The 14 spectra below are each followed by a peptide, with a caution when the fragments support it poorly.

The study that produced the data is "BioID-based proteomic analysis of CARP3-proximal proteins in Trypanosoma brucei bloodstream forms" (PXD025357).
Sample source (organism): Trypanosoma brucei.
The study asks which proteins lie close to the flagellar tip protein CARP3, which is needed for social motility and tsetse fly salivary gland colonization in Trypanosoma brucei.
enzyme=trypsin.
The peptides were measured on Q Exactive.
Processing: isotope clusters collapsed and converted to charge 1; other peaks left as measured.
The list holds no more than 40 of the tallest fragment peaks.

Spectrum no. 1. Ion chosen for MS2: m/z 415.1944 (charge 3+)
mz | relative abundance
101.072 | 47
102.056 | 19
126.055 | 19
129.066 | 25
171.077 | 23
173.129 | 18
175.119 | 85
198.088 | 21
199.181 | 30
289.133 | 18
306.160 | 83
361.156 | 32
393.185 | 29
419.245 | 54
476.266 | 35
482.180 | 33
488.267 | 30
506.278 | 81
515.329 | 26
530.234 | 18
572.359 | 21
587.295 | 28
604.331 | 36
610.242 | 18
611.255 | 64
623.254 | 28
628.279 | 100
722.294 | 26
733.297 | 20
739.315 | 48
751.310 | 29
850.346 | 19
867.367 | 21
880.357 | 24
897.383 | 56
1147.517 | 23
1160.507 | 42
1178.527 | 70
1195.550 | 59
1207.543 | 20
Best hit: QSLEQQSLMR, carrying an aluminium ion in place of three protons (+23.958 Da) at an undetermined site (high, 90%)
Interpreted peaks:
175.119: y1
306.160: y2
419.245: y3
506.278: y4
482.180: b4
610.242: b5
289.133: y2-NH3
488.267: y4-H2O
897.383: y7-H2O
198.088: b2-H2O
101.072: a1

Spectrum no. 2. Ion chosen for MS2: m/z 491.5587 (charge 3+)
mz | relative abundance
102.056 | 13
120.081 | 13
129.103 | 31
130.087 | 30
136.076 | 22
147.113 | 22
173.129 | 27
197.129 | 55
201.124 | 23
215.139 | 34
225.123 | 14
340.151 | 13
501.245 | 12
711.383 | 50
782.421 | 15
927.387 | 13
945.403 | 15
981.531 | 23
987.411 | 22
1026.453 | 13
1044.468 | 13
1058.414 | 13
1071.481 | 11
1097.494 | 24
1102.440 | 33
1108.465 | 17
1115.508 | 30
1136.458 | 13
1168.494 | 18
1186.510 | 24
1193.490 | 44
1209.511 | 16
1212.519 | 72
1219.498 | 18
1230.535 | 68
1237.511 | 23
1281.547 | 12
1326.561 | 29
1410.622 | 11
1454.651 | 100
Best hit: ELDAVVVTC(+57.02)ETAK and a calcium ion in place of two protons (+37.947 Da), position not fixed by the fragments (low, 40%)
Interpreted peaks:
147.113: y1
945.403: y8
1044.468: y9
1115.508: y10
1230.535: y11
1326.561: b12
129.103: y1-H2O
130.087: y1-NH3
201.124: y2-NH3
927.387: y8-H2O
1026.453: y9-H2O
1097.494: y10-H2O
1212.519: y11-H2O
225.123: b2-H2O
340.151: b3-H2O
1136.458: b10-H2O
1237.511: b11-H2O
102.056: a1
215.139: a2

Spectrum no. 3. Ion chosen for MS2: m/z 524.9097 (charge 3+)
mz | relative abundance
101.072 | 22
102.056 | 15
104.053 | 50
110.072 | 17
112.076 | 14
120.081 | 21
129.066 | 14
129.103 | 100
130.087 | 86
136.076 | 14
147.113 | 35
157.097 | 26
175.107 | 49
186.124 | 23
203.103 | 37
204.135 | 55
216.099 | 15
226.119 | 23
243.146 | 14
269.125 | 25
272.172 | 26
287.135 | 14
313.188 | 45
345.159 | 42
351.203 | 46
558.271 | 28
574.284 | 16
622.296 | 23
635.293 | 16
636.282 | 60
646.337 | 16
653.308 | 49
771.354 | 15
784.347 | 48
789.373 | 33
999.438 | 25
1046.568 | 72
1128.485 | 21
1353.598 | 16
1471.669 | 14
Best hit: TTNKETNMQC(+71.04)FGK (moderate, 75%)
Interpreted peaks:
147.113: y1
204.135: y2
351.203: y3
653.308: y5
784.347: y6
999.438: y8
1128.485: y9
1471.669: y12
203.103: b2
574.284: b5
789.373: b7
129.103: y1-H2O
130.087: y1-NH3
186.124: y2-H2O
636.282: y5-NH3
1353.598: y11-NH3
175.107: a2
216.099: internal TN
243.146: internal NK
101.072: immonium Q
102.056: immonium E
104.053: immonium M
120.081: immonium F

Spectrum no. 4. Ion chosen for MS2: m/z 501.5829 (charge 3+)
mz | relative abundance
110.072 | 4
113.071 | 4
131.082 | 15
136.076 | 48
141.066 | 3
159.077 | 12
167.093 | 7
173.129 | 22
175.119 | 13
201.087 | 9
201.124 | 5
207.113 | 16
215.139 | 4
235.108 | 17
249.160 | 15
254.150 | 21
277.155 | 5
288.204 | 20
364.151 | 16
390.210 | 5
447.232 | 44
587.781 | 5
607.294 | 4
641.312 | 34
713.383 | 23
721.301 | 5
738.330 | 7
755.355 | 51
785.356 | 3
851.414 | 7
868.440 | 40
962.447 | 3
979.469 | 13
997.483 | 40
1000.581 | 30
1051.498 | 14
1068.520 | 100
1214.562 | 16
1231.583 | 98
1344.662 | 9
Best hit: no confident match

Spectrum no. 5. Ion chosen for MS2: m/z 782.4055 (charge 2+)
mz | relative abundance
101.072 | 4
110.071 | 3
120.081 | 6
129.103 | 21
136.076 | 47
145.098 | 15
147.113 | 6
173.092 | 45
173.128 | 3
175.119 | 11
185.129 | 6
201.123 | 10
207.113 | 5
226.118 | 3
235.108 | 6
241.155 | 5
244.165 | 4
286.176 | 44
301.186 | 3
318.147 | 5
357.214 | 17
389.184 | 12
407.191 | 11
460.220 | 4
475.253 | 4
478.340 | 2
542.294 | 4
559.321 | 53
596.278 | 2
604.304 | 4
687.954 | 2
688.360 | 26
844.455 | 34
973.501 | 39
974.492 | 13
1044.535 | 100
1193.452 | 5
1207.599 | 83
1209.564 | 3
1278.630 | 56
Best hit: TAIAYAEK(+27.99)EPSSLR (high, 90%)
Interpreted peaks:
175.119: y1
559.321: y5
688.360: y6
844.455: y7
973.501: y8
1044.535: y9
1207.599: y10
604.304: y10++
1278.630: y11
173.092: b2
286.176: b3
357.214: b4
542.294: y5-NH3
145.098: a2
173.128: internal SL-CO
185.129: internal AI
201.123: internal SL
207.113: internal AY-CO
235.108: internal AY
136.076: immonium Y

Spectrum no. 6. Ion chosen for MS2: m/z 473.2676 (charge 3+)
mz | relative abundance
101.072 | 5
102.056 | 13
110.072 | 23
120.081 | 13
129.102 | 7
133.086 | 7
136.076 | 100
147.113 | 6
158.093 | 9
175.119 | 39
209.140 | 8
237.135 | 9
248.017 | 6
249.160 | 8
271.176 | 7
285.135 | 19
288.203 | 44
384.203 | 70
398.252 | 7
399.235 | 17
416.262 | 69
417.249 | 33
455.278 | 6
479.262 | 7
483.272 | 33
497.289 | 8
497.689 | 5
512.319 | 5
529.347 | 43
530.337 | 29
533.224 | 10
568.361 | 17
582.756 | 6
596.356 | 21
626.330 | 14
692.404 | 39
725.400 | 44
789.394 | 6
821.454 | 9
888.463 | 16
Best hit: VFHVLEYLQLR as its M+1 isotope (high, 90%)
Interpreted peaks:
175.119: y1
288.203: y2
416.262: y3
529.347: y4
692.404: y5
821.454: y6
384.203: b3
483.272: b4
596.356: b5
725.400: b6
888.463: b7
158.093: y1-NH3
271.176: y2-NH3
398.252: y3-H2O
399.235: y3-NH3
512.319: y4-NH3
455.278: a4
568.361: a5
209.140: internal HV-CO
237.135: internal HV
285.135: internal FH
479.262: internal HVLE
497.289: internal FHVL
101.072: immonium Q
102.056: immonium E
110.072: immonium H
120.081: immonium F
136.076: immonium Y

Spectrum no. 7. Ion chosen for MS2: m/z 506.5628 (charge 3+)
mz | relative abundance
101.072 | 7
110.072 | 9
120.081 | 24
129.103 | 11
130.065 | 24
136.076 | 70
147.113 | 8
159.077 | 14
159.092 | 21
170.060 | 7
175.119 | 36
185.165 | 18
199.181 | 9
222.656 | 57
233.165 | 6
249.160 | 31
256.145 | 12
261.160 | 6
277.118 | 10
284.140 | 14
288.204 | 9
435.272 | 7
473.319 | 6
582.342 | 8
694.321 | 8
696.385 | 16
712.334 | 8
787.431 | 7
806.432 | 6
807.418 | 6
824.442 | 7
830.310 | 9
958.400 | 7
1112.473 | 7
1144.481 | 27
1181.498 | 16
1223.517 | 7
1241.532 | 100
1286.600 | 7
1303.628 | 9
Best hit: YLPWMDEDIRR plus an aluminium ion in place of three protons (+23.958 Da), site not determined (high, 90%)
Interpreted peaks:
175.119: y1
222.656: y3++
958.400: y7
1144.481: y8
1241.532: y9
830.310: b6
1223.517: y9-H2O
249.160: a2
256.145: internal PW-CO
284.140: internal PW
136.076: immonium Y
159.092: immonium W

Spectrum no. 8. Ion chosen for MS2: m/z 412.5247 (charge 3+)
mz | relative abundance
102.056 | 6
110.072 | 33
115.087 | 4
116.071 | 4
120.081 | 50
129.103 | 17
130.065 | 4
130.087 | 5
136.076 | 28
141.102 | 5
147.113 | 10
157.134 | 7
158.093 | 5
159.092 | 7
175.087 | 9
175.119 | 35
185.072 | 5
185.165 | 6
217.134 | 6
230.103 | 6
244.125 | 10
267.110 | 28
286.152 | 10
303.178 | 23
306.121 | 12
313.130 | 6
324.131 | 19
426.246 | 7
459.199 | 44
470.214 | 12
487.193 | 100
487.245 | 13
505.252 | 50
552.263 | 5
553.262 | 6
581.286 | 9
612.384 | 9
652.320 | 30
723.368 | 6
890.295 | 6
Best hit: HEGYPFW(+15.99)QR (moderate, 75%)
Interpreted peaks:
175.119: y1
303.178: y2
505.252: y3
652.320: y4
267.110: b2
324.131: b3
487.193: b4
158.093: y1-NH3
286.152: y2-NH3
487.245: y3-H2O
306.121: b3-H2O
459.199: a4
102.056: immonium E
110.072: immonium H
120.081: immonium F
136.076: immonium Y
159.092: immonium W

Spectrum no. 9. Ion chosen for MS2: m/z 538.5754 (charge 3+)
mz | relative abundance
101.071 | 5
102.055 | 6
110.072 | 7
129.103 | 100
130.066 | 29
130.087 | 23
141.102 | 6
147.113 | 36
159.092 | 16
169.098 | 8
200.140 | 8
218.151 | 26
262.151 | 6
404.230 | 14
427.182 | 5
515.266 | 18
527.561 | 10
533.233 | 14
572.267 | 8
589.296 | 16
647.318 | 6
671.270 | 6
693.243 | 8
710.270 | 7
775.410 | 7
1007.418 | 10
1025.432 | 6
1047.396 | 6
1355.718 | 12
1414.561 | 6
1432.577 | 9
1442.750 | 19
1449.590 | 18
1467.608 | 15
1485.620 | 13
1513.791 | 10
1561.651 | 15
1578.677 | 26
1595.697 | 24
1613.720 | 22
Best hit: KGEEQNEKDQWAK with an aluminium ion in place of three protons (+23.958 Da); the site is not settled (high, 90%)
Interpreted peaks:
147.113: y1
218.151: y2
404.230: y3
647.318: y5
775.410: y6
1485.620: y12
572.267: b5
1467.608: b12
129.103: y1-H2O
130.087: y1-NH3
200.140: y2-H2O
515.266: y4-NH3
1025.432: y8-NH3
169.098: b2-NH3
427.182: b4-NH3
1449.590: b12-H2O
1613.720: prec
101.071: immonium Q
102.055: immonium E
159.092: immonium W

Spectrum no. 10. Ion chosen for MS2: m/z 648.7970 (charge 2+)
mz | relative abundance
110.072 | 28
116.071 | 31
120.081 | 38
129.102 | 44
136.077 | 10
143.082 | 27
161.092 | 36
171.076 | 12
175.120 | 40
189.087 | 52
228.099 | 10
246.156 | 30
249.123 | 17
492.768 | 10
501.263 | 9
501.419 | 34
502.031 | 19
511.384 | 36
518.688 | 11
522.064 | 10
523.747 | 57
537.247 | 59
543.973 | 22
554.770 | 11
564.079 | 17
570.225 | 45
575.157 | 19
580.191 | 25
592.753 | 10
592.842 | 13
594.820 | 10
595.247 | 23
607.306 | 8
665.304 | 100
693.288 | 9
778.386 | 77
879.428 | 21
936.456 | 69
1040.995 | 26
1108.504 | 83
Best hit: STGDGTLQM(+31.99)QAR (high, 85%)
Interpreted peaks:
175.120: y1
246.156: y2
537.247: y4
665.304: y5
778.386: y6
879.428: y7
936.456: y8
1108.504: y10
189.087: b2
171.076: b2-H2O
228.099: b3-H2O
161.092: a2

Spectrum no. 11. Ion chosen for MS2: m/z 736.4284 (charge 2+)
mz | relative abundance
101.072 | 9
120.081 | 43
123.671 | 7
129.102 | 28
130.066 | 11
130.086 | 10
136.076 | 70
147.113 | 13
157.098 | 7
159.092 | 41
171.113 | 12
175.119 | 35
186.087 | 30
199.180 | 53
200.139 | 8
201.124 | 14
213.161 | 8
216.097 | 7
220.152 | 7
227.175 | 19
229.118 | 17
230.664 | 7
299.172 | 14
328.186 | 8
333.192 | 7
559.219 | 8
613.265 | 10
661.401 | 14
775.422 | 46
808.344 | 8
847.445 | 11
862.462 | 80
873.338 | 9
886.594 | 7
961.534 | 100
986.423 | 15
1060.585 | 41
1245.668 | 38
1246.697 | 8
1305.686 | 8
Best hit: LIGQVVSS(+27.99)LTASLR (very low, 15%) or LIGQVVSSLTAS(+27.99)LR (very low, 15%) or LIGQVVSSLT(+27.99)ASLR (very low, 10%)
Positional isomers that this scan does not fully resolve.
Interpreted peaks (best match):
175.119: y1
775.422: y7
862.462: y8
961.534: y9
1060.585: y10
1245.668: y12
227.175: b2
199.180: a2
171.113: internal IG
186.087: internal GQ
201.124: internal SL
229.118: internal S(+27.99)L
299.172: internal IGQ
101.072: immonium Q

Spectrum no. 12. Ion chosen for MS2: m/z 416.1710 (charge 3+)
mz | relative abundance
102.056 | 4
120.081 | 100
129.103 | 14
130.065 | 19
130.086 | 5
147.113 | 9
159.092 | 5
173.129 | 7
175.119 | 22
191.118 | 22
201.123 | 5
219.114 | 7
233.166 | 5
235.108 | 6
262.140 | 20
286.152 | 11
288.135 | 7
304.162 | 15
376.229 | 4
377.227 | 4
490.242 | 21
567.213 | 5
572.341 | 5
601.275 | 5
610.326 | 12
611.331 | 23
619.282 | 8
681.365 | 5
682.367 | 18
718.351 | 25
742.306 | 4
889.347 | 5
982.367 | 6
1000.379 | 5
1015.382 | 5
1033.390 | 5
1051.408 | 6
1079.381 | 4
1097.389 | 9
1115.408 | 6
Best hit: LDEM(+15.99)VEWER with an aluminium ion in place of three protons (+23.958 Da); the site is not settled (high, 90%)
Interpreted peaks:
175.119: y1
304.162: y2
490.242: y3
742.306: y5
889.347: y6
567.213: y8++
286.152: y2-H2O
1000.379: y7-H2O
1115.408: y8-H2O
201.123: a2
102.056: immonium E
159.092: immonium W

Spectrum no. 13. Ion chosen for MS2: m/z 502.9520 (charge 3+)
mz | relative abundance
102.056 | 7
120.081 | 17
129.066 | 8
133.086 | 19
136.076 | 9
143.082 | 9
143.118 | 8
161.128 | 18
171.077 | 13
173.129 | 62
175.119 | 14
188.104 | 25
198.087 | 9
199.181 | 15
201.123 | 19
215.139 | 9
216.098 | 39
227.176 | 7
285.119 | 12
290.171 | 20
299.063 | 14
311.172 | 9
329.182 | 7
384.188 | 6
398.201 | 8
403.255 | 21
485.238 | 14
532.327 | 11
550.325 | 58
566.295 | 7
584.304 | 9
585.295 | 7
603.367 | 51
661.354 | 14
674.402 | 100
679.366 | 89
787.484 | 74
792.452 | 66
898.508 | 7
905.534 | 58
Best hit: SLTNSVLIEFLEK(+14.02) (high, 85%)
Interpreted peaks:
161.128: y1
290.171: y2
403.255: y3
550.325: y4
679.366: y5
792.452: y6
905.534: y7
201.123: b2
143.118: y1-H2O
661.354: y5-H2O
398.201: b4-H2O
485.238: b5-H2O
584.304: b6-H2O
173.129: a2
188.104: internal TN-CO
198.087: internal TN-H2O
199.181: internal LI-CO
215.139: internal LT
216.098: internal TN
227.176: internal LI
311.172: internal LTN-H2O
329.182: internal LTN
102.056: immonium E
120.081: immonium F

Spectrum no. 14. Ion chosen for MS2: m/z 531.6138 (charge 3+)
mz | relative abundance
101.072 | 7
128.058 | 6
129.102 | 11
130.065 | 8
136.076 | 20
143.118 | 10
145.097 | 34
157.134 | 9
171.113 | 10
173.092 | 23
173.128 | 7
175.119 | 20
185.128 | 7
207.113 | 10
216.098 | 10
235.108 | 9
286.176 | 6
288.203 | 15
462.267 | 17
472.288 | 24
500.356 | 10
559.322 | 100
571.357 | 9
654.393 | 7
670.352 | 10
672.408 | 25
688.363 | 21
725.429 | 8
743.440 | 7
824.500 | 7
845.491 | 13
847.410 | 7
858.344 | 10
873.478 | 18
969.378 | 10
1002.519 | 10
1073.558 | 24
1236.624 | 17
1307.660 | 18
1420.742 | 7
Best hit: TAIAYAEK(+57.02)EPSSLR (moderate, 75%)
Interpreted peaks:
175.119: y1
288.203: y2
462.267: y4
559.322: y5
688.363: y6
873.478: y7
1002.519: y8
1073.558: y9
1236.624: y10
1307.660: y11
1420.742: y12
173.092: b2
286.176: b3
670.352: y6-H2O
145.097: a2
157.134: internal AI-CO
185.128: internal AI
207.113: internal AY-CO
235.108: internal AY
136.076: immonium Y